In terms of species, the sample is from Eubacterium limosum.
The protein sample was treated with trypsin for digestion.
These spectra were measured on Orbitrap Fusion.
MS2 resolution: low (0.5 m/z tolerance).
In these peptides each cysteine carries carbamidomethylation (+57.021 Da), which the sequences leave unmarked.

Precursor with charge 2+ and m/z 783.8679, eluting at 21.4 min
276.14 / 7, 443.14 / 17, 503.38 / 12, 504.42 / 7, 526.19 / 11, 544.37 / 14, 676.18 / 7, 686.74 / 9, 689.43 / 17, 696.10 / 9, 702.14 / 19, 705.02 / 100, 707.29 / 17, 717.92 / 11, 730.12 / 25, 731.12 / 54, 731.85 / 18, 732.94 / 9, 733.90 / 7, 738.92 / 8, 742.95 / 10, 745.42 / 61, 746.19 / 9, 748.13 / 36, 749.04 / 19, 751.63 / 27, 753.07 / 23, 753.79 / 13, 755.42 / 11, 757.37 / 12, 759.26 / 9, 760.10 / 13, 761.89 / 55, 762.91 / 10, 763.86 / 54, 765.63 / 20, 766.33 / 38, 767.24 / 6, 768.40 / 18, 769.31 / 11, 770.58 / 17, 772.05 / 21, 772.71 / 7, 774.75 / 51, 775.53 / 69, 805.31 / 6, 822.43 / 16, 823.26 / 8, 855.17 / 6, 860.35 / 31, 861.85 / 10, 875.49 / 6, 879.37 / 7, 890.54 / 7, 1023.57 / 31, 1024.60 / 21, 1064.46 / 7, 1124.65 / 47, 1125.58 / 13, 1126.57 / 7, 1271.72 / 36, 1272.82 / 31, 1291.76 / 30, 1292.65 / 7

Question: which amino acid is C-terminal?
R, arginine.

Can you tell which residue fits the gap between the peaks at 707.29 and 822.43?
That is a gap of 115.14, so it matches aspartate (D) (residue mass 115.03).

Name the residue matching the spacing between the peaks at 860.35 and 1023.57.
Taking the difference yields 163.22, in agreement with tyrosine (Y), residue mass 163.06.

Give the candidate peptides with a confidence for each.
ASHFTYDGNANITR
Posterior probability: 99%

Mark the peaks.
- 276.14: y2
- 503.38: y4
- 745.42: y7
- 860.35: y8
- 1023.57: y9
- 1124.65: y10
- 1271.72: y11
- 705.02: y12++
- 443.14: b4
- 544.37: b5
- 707.29: b6
- 822.43: b7
- 879.37: b8
- 1064.46: b10
- 1291.76: b12
- 526.19: b5-H2O
- 689.43: b6-H2O
- 805.31: b7-NH3
- 774.75: prec-H2O++
- 823.26: b7 M+1
- 1024.60: y9 M+1
- 1125.58: y10 M+1
- 1272.82: y11 M+1
- 1292.65: b12 M+1

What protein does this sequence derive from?
Uncharacterized protein (B2M23_00660, A0AAC9QR19), residues 1212 to 1225.

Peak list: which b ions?
b4, b5, b6, b7, b8, b10 and b12.

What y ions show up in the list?
y2, y4, y7, y8, y9, y10, y11 and y12.

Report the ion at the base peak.
The ion at m/z 705.02 is y12++, corresponding to the last 12 residues (HFTYDGNANITR), charge 2+.